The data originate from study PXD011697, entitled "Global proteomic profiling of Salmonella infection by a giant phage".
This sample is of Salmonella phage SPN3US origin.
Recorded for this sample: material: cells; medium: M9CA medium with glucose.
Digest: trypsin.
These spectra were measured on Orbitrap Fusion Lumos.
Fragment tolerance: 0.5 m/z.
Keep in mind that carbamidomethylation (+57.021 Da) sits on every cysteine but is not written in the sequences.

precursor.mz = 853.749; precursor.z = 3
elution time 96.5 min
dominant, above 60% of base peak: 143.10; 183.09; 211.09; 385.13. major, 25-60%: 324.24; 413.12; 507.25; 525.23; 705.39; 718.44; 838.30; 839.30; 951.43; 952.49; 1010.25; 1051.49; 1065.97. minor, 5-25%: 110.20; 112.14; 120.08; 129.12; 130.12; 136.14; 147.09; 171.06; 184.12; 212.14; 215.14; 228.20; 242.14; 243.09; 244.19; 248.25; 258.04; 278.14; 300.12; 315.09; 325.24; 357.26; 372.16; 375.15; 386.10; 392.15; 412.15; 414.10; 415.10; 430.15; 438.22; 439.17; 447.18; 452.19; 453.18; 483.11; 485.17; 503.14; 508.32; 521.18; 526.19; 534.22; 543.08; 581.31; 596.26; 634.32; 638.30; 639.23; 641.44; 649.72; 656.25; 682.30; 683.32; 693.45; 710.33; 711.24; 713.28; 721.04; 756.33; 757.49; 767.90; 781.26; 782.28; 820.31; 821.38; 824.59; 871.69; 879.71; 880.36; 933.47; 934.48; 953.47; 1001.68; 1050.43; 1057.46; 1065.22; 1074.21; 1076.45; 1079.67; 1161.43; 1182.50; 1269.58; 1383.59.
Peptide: not identified
Measured neutral mass: 2558.225 Da